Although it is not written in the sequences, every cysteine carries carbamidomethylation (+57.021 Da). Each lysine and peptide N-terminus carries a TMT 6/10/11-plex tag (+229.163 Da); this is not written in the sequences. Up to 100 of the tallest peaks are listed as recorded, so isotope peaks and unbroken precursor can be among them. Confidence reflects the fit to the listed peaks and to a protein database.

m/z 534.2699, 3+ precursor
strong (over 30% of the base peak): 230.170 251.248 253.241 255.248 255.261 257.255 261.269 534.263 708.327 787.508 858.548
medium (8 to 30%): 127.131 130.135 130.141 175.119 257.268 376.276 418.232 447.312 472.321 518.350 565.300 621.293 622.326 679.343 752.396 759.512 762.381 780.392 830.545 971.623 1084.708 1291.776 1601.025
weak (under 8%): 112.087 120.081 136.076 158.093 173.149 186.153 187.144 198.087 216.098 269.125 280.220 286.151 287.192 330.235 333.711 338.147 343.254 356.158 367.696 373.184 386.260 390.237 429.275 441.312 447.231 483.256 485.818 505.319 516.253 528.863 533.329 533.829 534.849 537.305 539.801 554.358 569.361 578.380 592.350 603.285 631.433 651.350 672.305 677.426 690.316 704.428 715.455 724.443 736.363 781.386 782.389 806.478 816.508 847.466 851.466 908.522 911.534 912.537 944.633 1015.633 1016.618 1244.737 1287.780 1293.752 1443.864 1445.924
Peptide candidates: {"GMFGGTISSSGSQR": "99%"}
Formula: C63[13C]4H110N19[15N]O23S
Calculated mass: 1599.7878 Da
Mass error: +0.0 ppm
Intensity explained: 28%
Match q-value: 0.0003
Residues whose order the peaks leave open: G11-Q13
Peak annotations:
230.170: cleaved tag
708.327: y7
127.131: tag reporter
130.141: tag reporter
679.343: b5
130.135: tag reporter
418.232: b2
752.396: a6
175.119: y1
622.326: b4
762.381: b6-H2O
565.300: b3
780.392: b6
621.293: y6
390.237: a2
651.350: a5
120.081: imm F
447.231: y4
516.253: y5-H2O
537.305: a3
287.192: b1
690.316: y7-H2O
286.151: y2-NH3
158.093: y1-NH3
373.184: y3-NH3
603.285: y6-H2O
112.087: imm R-NH3
Probably mixed in: KAEALIAAK [z=3] - y1 376.276, y2 447.312, y3 518.350, y4 631.433, b3 787.508, b4 858.548, b5 971.623, y8 1015.633, b6 1084.708

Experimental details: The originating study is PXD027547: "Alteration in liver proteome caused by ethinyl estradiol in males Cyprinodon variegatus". Material from Cyprinodon variegatus was analysed. Sample details: run type: fraction series; material: liver; sex: male; TMT mix: 5 ethinyl estradiol 100 ng/L pools and 5 solvent control (DMSO) pools; time: 7 days exposure. Digest: trypsin. What were the spectra measured on? LTQ Orbitrap Elite.